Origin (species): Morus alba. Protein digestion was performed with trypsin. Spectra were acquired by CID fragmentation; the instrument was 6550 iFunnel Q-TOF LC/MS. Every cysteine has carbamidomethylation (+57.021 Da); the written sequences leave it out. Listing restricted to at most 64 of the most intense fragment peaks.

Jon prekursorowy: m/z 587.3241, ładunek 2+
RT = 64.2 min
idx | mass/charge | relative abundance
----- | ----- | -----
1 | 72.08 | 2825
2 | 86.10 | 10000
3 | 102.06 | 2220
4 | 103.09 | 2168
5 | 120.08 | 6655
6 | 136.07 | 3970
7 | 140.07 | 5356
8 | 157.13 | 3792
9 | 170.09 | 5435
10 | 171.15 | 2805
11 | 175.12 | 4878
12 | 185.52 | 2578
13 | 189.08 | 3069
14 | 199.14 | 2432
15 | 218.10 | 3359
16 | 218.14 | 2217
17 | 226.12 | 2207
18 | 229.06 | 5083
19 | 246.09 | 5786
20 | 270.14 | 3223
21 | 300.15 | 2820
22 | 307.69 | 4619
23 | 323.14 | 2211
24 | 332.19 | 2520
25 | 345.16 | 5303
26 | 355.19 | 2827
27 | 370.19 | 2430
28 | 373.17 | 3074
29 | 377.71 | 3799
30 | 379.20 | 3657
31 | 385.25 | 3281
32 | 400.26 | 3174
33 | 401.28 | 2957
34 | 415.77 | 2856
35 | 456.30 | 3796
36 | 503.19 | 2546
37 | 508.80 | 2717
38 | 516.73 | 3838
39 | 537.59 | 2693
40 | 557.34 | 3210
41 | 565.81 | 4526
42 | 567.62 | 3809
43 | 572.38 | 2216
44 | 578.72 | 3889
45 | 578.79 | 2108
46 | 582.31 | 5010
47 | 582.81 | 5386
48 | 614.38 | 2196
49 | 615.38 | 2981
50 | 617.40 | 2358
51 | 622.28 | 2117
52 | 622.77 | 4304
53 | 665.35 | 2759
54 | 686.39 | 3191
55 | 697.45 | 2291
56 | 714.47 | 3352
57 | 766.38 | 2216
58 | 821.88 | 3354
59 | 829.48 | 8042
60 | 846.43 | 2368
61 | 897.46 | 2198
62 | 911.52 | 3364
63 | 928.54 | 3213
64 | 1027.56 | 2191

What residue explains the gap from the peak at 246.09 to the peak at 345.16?
The gap amounts to 99.07; the matching residue is valine (V) at residue mass 99.07.

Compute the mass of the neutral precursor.
That works out to 1172.634 Da: (m/z − 1.00728) × 2.

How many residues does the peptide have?
10 residues.

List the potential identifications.
NMVDAAK(+43.01)LLR (0.90)

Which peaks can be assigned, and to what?
86.10 -> imm. L/I, 829.48 -> y7, 246.09 -> b2, 345.16 -> b3, 229.06 -> b2-NH3, 175.12 -> y1, 911.52 -> y8-NH3, 218.10 -> a2, 714.47 -> y6, 928.54 -> y8, 401.28 -> y3, 72.08 -> imm. V, 697.45 -> y6-NH3, 572.38 -> y4

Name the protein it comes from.
5-methyltetrahydropteroyltriglutamate--homocysteine S-methyltransferase (L484_003436, W9RLB1, Morus notabilis), residues 739 to 748.

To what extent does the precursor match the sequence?
The calculated m/z is 587.3241, so the error is +0.1 ppm.

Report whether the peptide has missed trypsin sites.
No.

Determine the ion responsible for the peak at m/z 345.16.
That peak, m/z 345.16, is b3: the first 3 residues (NMV), charge 1+.